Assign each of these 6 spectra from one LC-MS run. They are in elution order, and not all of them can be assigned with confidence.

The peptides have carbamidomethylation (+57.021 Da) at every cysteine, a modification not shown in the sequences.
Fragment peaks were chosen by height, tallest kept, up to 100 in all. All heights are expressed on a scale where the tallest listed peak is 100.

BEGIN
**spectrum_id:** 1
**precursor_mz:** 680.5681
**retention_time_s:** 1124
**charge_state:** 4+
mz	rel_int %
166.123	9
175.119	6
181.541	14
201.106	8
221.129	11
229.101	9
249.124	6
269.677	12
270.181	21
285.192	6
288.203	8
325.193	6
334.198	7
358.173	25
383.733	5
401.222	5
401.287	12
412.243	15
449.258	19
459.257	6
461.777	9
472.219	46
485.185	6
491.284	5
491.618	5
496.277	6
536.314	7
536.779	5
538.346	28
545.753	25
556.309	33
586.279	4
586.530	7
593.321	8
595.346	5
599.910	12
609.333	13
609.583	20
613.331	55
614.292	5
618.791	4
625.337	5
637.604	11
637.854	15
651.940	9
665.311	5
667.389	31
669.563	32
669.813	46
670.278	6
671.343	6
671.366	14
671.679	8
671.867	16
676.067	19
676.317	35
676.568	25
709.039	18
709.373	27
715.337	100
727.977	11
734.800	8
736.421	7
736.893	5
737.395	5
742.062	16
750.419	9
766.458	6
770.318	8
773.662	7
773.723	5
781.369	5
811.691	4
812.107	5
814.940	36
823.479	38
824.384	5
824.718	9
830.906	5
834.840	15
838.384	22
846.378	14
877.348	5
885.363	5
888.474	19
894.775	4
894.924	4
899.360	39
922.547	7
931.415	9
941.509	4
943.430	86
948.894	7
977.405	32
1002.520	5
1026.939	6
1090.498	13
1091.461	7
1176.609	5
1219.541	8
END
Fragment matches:
| m/z | ion |
|---|---|
| 175.119 | y1 |
| 221.129 | a2 |
| 249.124 | b2 |
| 269.677 | y4++ |
| 288.203 | y2 |
| 325.193 | y5-H2O++ |
| 334.198 | y5++ |
| 358.173 | b6++ |
| 383.733 | y6++ |
| 401.287 | y3 |
| 412.243 | y7++ |
| 461.777 | y8++ |
| 538.346 | y4 |
| 586.279 | y21++++ |
| 586.530 | y21++++ isotope |
| 614.292 | b5 |
| 667.389 | y5 |
| 670.278 | b12++ |
| 676.067 | p-H2O++++ |
| 676.317 | p-NH3++++ |
| 676.568 | p-NH3++++ isotope |
| 715.337 | b6 |
| 734.800 | b13++ |
| 766.458 | y6 |
| 770.318 | b14++ |
| 773.662 | b21+++ |
| 781.369 | y21+++ |
| 823.479 | y7 |
| 824.384 | y22+++ |
| 824.718 | y22+++ isotope |
| 834.840 | b15++ |
| 838.384 | y15++ |
| 894.924 | y16++ |
| 899.360 | b16++ |
| 922.547 | y8 |
| 931.415 | b8 |
| 948.894 | b17++ |
| 977.405 | b18++ |
| 1026.939 | b19++ |
| 1091.461 | b20++ |
Leading candidate: TFEHVTSEIGAEEAEEVGVEHLLR with a calcium ion in place of two protons (+37.947 Da); the site is not settled (0.90)

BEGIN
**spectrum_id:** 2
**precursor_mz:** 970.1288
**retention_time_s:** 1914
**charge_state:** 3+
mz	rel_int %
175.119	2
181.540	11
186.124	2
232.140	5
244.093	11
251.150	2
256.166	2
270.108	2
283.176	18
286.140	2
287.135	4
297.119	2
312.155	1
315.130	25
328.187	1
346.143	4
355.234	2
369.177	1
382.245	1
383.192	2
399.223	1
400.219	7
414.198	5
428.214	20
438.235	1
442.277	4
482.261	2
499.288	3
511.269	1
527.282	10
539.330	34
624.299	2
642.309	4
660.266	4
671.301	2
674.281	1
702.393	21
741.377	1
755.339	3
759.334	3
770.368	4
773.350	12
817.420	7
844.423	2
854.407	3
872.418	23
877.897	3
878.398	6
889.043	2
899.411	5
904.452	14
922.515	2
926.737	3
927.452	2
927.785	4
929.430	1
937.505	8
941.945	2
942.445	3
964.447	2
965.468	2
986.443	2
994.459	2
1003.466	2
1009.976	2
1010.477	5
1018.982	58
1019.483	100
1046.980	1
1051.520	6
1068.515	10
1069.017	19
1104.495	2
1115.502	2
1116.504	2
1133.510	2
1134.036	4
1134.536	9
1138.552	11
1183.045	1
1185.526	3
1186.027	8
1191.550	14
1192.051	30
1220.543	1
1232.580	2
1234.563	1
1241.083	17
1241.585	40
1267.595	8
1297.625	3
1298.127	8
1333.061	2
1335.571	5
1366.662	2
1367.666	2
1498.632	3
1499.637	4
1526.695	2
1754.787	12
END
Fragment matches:
| m/z | ion |
|---|---|
| 175.119 | y1 |
| 186.124 | int GK |
| 232.140 | y2 |
| 244.093 | b3 |
| 256.166 | int AAI |
| 283.176 | int PGK |
| 287.135 | a4 |
| 297.119 | b4-H2O |
| 315.130 | b4 |
| 328.187 | int IVD |
| 346.143 | int VDM |
| 355.234 | int AAIV |
| 382.245 | int VPGK |
| 399.223 | int AIVD |
| 400.219 | a5 |
| 428.214 | b5 |
| 442.277 | y4 |
| 499.288 | a6 |
| 511.269 | int PGKPM |
| 527.282 | b6 |
| 539.330 | y5 |
| 624.299 | b7-H2O |
| 642.309 | b7 |
| 671.301 | int PGKPMC |
| 702.393 | y6 |
| 755.339 | b8-H2O |
| 773.350 | b8 |
| 817.420 | y7 |
| 844.423 | a9 |
| 854.407 | b9-H2O |
| 872.418 | b9 |
| 877.897 | y15++ |
| 878.398 | y15++ isotope |
| 904.452 | y8 |
| 929.430 | b18++ |
| 941.945 | y16++ |
| 942.445 | y16++ isotope |
| 964.447 | p-NH3+++ |
| 994.459 | b19-NH3++ |
| 1009.976 | y18-H2O++ |
| 1010.477 | y18-NH3++ |
| 1018.982 | y18++ |
| 1019.483 | y18++ isotope |
| 1051.520 | y9 |
| 1068.515 | y19++ |
| 1069.017 | y19++ isotope |
| 1134.036 | y20++ |
| 1134.536 | y20++ isotope |
| 1138.552 | y10 |
| 1183.045 | y21-NH3++ |
| 1185.526 | b22++ |
| 1191.550 | y21++ |
| 1192.051 | y21++ isotope |
| 1232.580 | y22-NH3++ |
| 1241.083 | y22++ |
| 1241.585 | y22++ isotope |
| 1267.595 | y11 |
| 1297.625 | y23++ |
| 1298.127 | y23++ isotope |
| 1366.662 | y12 |
| 1367.666 | y12 isotope |
| 1526.695 | y13 |
| 1754.787 | y15 |
Leading candidate: GDAAIVDMVPGKPMCVESFSDYPPLGR (0.99)

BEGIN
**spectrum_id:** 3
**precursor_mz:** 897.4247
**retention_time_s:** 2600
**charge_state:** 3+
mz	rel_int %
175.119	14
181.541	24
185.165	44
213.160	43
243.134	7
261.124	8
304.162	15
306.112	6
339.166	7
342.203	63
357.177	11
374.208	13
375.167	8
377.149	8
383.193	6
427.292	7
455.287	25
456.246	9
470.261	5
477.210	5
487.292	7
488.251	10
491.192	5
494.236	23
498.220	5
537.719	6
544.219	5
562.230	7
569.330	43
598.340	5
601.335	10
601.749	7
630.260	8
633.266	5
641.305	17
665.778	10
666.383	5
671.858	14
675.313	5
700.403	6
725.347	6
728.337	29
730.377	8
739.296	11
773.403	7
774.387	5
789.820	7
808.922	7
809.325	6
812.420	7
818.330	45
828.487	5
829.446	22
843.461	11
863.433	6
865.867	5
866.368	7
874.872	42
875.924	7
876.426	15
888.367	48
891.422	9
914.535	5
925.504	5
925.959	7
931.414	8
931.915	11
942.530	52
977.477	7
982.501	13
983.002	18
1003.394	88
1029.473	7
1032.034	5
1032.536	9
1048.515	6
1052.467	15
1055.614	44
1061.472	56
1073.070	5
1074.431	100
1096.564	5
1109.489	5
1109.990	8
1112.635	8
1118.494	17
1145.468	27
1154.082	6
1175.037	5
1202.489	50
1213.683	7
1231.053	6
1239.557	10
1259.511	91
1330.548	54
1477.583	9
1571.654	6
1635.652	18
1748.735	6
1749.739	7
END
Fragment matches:
| m/z | ion |
|---|---|
| 175.119 | y1 |
| 185.165 | a2 |
| 213.160 | b2 |
| 243.134 | int IE |
| 261.124 | int PY |
| 304.162 | y2 |
| 306.112 | int GTM[+15.9949] |
| 339.166 | int EIN-H2O |
| 342.203 | b3 |
| 357.177 | int EIN |
| 374.208 | int PYL |
| 375.167 | int NPY |
| 377.149 | int GTM[+15.9949]A |
| 427.292 | a4 |
| 455.287 | b4 |
| 470.261 | int IEIN |
| 477.210 | y3-NH3 |
| 487.292 | int PYLL |
| 488.251 | int INPY |
| 494.236 | y3 |
| 537.719 | y8++ |
| 569.330 | b5 |
| 601.749 | y10++ |
| 630.260 | y11++ |
| 641.305 | y4 |
| 665.778 | y12++ |
| 666.383 | b6 |
| 728.337 | y5 |
| 739.296 | y13++ |
| 789.820 | y14++ |
| 809.325 | y15-H2O++ |
| 812.420 | b7-NH3 |
| 818.330 | y15++ |
| 829.446 | b7 |
| 865.867 | y16-H2O++ |
| 866.368 | y16-H2O++ isotope |
| 874.872 | y16++ |
| 888.367 | y6 |
| 891.422 | p-H2O+++ |
| 914.535 | a8 |
| 925.504 | b8-NH3 |
| 931.414 | y17++ |
| 931.915 | y17++ isotope |
| 942.530 | b8 |
| 1003.394 | y7 |
| 1029.473 | y19-CH4SO++ |
| 1052.467 | y19-H2O++ |
| 1055.614 | b9 |
| 1061.472 | y19++ |
| 1074.431 | y8 |
| 1109.489 | y20-H2O++ |
| 1109.990 | y20-NH3++ |
| 1112.635 | b10 |
| 1118.494 | y20++ |
| 1145.468 | y9 |
| 1175.037 | y21++ |
| 1202.489 | y10 |
| 1213.683 | b11 |
| 1231.053 | y22-NH3++ |
| 1239.557 | y22++ |
| 1259.511 | y11 |
| 1330.548 | y12 |
| 1477.583 | y13 |
| 1571.654 | y15-CH4SO |
| 1635.652 | y15 |
| 1748.735 | y16 |
| 1749.739 | y16 isotope |
Leading candidate: VIEINPYLLGTM[+15.9949]AGGAADCSFW[+3.9949]ER (0.90)

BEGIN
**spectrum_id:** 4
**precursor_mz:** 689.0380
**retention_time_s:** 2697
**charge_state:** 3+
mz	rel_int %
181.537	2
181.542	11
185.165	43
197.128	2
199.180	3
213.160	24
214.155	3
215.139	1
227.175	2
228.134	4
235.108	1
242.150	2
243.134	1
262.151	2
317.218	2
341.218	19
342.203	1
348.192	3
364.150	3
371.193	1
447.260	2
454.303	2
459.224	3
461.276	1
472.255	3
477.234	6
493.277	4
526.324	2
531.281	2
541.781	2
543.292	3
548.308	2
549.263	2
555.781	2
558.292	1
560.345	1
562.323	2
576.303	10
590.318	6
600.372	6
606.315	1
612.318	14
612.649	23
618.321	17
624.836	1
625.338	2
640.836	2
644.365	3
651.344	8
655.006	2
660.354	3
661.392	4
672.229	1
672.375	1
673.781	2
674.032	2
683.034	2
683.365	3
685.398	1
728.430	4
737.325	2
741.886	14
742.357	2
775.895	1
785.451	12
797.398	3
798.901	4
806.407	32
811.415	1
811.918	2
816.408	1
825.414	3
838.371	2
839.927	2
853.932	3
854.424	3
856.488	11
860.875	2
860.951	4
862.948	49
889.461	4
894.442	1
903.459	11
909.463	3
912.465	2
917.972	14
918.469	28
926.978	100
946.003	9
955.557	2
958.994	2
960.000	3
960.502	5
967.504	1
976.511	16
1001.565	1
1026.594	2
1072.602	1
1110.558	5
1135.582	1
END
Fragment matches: none
Leading candidate: unknown

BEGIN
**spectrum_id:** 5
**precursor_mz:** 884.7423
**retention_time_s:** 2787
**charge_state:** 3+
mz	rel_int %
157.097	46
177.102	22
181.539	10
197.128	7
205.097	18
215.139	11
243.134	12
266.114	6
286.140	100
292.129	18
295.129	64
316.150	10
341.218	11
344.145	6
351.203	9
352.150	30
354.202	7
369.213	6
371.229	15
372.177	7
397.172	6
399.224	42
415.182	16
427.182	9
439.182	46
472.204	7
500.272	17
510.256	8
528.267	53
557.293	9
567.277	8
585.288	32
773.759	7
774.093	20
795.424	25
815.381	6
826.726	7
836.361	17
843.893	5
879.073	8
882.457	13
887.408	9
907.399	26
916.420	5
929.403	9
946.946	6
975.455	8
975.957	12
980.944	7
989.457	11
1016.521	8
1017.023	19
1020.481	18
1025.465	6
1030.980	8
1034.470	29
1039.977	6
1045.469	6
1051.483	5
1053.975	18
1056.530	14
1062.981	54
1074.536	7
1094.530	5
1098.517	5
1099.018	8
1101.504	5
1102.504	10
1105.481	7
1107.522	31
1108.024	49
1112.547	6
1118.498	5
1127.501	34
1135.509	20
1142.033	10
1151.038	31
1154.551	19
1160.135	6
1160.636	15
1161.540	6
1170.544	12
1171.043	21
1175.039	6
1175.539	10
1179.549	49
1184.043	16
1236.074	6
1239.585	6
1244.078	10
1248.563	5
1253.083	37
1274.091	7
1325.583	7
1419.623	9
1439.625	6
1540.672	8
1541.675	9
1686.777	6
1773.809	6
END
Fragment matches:
| m/z | ion |
|---|---|
| 157.097 | b2 |
| 177.102 | int GF-CO |
| 205.097 | int GF |
| 215.139 | int EI-CO |
| 243.134 | int EI |
| 286.140 | b3 |
| 292.129 | int SGF |
| 295.129 | y2 |
| 352.150 | y3 |
| 371.229 | a4 |
| 372.177 | int EIE |
| 399.224 | b4 |
| 439.182 | y4 |
| 500.272 | a5 |
| 510.256 | b5-H2O |
| 528.267 | b5 |
| 557.293 | a6 |
| 567.277 | b6-H2O |
| 585.288 | b6 |
| 795.424 | b8 |
| 836.361 | y7 |
| 879.073 | p-NH3+++ |
| 882.457 | b9 |
| 907.399 | y8 |
| 929.403 | y16++ |
| 1020.481 | y9 |
| 1025.465 | y18-H2O++ |
| 1030.980 | y19-CH4SO++ |
| 1034.470 | y18++ |
| 1053.975 | y19-H2O++ |
| 1062.981 | y19++ |
| 1094.530 | b11-H2O |
| 1098.517 | b20-H2O++ |
| 1099.018 | b20-NH3++ |
| 1107.522 | b20++ |
| 1108.024 | b20++ isotope |
| 1112.547 | b11 |
| 1118.498 | y20-H2O++ |
| 1127.501 | y20++ |
| 1135.509 | y10 |
| 1142.033 | b21-H2O++ |
| 1151.038 | b21++ |
| 1170.544 | b22-H2O++ |
| 1171.043 | b22-NH3++ |
| 1175.039 | y21-H2O++ |
| 1175.539 | y21-NH3++ |
| 1179.549 | b22++ |
| 1184.043 | y21++ |
| 1244.078 | b23-H2O++ |
| 1248.563 | y22++ |
| 1253.083 | b23++ |
| 1325.583 | y11 |
| 1439.625 | y12 |
| 1540.672 | y13 |
| 1541.675 | y13 isotope |
Leading candidate: GVEIEGPLSTETNW[+3.9949]DIAHM[+15.9949]ISGFE (0.90)

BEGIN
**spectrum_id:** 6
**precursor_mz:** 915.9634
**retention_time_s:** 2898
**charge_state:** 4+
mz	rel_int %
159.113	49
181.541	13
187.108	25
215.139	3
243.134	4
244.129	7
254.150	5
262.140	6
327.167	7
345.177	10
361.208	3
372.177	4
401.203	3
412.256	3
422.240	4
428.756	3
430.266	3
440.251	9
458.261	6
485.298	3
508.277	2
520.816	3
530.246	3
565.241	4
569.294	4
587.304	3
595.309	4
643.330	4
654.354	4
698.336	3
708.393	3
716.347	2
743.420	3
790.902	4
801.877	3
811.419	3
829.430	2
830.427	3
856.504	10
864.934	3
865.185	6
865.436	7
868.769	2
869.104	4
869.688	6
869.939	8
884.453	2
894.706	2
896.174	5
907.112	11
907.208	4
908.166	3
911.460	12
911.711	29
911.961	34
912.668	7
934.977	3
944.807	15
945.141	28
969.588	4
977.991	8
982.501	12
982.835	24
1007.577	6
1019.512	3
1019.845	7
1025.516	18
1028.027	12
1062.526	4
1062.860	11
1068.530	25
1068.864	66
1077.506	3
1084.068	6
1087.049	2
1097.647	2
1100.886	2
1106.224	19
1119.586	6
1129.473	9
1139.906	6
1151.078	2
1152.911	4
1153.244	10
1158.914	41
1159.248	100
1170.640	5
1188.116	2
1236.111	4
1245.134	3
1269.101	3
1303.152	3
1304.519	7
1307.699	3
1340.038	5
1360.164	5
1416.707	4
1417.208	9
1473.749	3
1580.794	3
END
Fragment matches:
| m/z | ion |
|---|---|
| 159.113 | a2 |
| 187.108 | b2 |
| 215.139 | int TL |
| 243.134 | int LE |
| 244.129 | b3 |
| 262.140 | y2 |
| 327.167 | b4-H2O |
| 345.177 | b4 |
| 361.208 | y3 |
| 372.177 | int LEE |
| 401.203 | int GTLE |
| 430.266 | a5 |
| 440.251 | b5-H2O |
| 458.261 | b5 |
| 508.277 | y4 |
| 569.294 | b6-H2O |
| 587.304 | b6 |
| 595.309 | y5 |
| 654.354 | y11++ |
| 698.336 | b7-H2O |
| 708.393 | y6 |
| 716.347 | b7 |
| 790.902 | y14++ |
| 811.419 | b8-H2O |
| 829.430 | b8 |
| 830.427 | y23+++ |
| 868.769 | y24+++ |
| 869.104 | y24+++ isotope |
| 907.112 | y25+++ |
| 911.460 | p-H2O++++ |
| 911.711 | p-NH3++++ |
| 911.961 | p-NH3++++ isotope |
| 944.807 | y26+++ |
| 945.141 | y26+++ isotope |
| 977.991 | y18++ |
| 982.501 | y27+++ |
| 982.835 | y27+++ isotope |
| 1007.577 | y9 |
| 1025.516 | y28+++ |
| 1068.530 | y29+++ |
| 1068.864 | y29+++ isotope |
| 1084.068 | y20++ |
| 1100.886 | b31+++ |
| 1106.224 | y30+++ |
| 1119.586 | y21++ |
| 1139.906 | y31+++ |
| 1158.914 | y32+++ |
| 1159.248 | y32+++ isotope |
| 1170.640 | y10 |
| 1188.116 | y22++ |
| 1245.134 | y23++ |
| 1307.699 | y11 |
| 1360.164 | y25++ |
| 1416.707 | y26++ |
| 1417.208 | y26++ isotope |
| 1580.794 | y14 |
Leading candidate: SVGTLEEIIDDNHAIVSTSVGSEHYVSILSFVDK (0.99)

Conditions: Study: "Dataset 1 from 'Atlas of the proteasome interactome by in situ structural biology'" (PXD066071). Sample from Homo sapiens. Cells crosslinked with SDA and UV, streptavidin pull-down, TEV elution, digestion; peptides fractionated by size exclusion (Superdex 30) then SCX; Orbitrap Eclipse, BoxCar acquisition, optional FAIMS. Protease used: trypsin. Acquired on Orbitrap Eclipse.